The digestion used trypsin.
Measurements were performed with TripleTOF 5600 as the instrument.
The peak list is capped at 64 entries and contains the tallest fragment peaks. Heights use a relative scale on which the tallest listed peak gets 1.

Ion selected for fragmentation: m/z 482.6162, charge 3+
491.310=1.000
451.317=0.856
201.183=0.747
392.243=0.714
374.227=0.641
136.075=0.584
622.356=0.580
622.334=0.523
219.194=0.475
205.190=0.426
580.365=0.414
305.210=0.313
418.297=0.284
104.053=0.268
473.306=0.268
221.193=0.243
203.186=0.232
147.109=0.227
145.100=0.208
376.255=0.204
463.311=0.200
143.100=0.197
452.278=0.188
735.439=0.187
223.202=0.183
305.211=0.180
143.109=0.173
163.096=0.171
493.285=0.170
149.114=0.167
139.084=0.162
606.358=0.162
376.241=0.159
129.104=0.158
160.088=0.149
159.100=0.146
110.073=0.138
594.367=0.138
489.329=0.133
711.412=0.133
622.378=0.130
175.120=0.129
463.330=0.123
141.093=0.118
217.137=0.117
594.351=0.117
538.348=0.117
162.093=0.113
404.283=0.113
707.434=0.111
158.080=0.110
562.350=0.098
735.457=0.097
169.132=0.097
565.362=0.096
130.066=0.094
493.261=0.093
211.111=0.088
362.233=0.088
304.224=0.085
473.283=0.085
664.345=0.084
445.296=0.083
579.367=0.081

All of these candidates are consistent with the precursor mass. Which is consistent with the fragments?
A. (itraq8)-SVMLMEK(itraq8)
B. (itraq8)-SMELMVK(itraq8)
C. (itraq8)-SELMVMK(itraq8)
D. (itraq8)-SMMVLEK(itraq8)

Selected: A, (itraq8)-SVMLMEK(itraq8). The counts of b and y ions that match are 7 for A, 2 for B, 2 for C and 3 for D.

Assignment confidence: 99%
Assignments:
immonium M: 104.05
intact tag: 305.21
b1: 392.24
y1: 451.32
a2: 463.31
b2-H2O: 473.31
b2: 491.31
y2-H2O: 562.35
y2: 580.37
a3: 594.35
b3: 622.36
y3: 711.41
b4: 735.44